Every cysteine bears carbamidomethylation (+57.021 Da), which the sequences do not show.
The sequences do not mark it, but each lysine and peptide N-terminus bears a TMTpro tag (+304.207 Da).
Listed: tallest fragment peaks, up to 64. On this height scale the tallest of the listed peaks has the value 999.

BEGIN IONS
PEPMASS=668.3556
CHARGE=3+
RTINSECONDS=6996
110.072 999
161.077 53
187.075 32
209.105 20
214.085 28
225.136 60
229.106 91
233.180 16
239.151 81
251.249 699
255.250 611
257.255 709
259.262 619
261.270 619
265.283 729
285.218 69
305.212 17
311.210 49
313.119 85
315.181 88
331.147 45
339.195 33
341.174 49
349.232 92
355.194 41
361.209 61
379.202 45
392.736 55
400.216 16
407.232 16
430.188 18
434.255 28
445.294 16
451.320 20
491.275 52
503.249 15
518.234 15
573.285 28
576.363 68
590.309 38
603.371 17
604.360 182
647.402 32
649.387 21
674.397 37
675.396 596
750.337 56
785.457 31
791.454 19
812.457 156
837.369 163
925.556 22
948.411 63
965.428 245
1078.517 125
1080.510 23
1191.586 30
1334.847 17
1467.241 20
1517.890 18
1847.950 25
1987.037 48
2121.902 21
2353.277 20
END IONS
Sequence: EGLAHLIQSCGLGGMR
Est. probability: 0.99
Alternative assignments: none
Modified residues: only the fixed ones
Molecular formula: C78[13C]7H144N24[15N]2O25S2
Calculated mass: 2002.0413 Da
Error: +1.8 ppm
Explained intensity: 34%
Bonds covered: 10 of 15
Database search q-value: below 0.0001
Observed mass: 2002.045 Da
Peak identities: {"110.07": "immonium H", "305.21": "intact tag", "434.26": "b1+", "491.28": "b2+", "573.29": "y6-NH3+", "576.36": "a3+", "590.31": "y6+", "604.36": "b3+", "647.40": "a4+", "675.40": "b4+", "750.34": "y7+", "812.46": "b5+", "837.37": "y8+", "925.56": "b6+", "948.41": "y9-NH3+", "965.43": "y9+", "1078.52": "y10+", "1191.59": "y11+"}

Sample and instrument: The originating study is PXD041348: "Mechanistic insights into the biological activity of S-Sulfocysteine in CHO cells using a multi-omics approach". Sample source (organism): Cricetulus griseus. Conditions of this sample: run type: fraction series; strain: CHO-K1 GS; material: cells; extract: tryptic peptides, high pH reversed-phase fraction; fraction: fraction 4. The proteins had been digested by trypsin. Mass spectrometer used: timsTOF Pro.